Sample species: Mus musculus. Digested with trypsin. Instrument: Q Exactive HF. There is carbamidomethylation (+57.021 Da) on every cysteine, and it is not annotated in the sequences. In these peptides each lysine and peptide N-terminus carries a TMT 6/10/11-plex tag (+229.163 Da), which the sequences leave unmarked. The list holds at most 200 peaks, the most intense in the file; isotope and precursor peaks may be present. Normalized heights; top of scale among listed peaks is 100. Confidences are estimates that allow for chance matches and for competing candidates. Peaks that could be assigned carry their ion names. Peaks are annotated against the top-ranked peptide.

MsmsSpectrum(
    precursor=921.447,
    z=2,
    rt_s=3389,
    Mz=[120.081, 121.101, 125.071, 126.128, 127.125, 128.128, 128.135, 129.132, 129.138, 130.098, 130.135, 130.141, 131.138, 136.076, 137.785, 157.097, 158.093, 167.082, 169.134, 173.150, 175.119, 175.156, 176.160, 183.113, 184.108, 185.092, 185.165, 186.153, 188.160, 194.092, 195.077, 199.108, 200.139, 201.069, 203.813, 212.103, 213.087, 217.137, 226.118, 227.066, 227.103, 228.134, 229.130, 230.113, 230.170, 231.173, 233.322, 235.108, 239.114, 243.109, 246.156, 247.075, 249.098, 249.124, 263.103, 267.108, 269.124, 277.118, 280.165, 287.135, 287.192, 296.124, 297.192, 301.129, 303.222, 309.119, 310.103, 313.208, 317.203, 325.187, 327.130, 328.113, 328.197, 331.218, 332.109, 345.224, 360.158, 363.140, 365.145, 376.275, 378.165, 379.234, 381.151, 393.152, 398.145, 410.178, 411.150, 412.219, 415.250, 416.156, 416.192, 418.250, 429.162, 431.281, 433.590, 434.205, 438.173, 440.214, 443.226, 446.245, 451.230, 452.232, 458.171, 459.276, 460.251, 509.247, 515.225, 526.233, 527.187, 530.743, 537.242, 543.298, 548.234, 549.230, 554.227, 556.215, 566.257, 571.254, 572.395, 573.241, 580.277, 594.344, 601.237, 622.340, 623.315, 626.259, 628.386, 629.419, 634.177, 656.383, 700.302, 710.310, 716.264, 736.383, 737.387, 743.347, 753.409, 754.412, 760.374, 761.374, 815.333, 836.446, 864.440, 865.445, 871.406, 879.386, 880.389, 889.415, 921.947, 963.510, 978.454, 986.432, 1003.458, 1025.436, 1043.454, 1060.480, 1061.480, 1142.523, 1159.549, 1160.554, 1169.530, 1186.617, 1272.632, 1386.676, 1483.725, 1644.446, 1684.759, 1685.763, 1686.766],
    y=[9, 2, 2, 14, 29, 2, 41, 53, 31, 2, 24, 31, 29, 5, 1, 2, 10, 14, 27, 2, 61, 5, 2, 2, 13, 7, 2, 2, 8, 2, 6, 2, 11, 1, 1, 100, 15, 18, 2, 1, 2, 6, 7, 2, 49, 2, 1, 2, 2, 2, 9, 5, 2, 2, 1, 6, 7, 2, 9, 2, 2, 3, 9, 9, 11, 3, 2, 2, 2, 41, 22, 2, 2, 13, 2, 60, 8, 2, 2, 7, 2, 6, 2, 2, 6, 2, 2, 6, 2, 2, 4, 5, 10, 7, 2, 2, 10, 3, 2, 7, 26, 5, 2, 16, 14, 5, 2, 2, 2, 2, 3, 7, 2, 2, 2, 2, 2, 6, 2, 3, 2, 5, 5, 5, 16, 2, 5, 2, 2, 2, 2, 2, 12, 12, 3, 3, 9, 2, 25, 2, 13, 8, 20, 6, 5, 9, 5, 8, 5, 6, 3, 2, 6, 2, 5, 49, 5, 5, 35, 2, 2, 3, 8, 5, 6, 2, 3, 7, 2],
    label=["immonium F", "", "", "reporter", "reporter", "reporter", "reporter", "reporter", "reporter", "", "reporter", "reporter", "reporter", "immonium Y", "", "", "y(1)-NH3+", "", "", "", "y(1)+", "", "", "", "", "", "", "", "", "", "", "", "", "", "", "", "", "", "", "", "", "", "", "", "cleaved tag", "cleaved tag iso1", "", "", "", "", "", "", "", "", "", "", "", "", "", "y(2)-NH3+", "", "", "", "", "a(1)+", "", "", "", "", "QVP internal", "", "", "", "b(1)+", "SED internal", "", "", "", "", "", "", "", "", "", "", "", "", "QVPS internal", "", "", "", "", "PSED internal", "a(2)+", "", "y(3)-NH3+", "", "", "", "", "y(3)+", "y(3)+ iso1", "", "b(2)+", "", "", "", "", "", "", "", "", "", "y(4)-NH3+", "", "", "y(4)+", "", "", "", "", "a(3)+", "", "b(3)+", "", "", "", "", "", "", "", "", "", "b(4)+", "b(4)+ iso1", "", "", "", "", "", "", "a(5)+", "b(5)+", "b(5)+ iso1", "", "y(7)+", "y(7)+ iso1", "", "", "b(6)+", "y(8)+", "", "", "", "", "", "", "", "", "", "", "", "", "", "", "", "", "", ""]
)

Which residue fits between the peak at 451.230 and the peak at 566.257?
For a gap of 115.027, the match is aspartate (D), with residue mass 115.027.

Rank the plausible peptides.
TQYNQVPSEDFER
Confidence: 99%
Other contenders: none close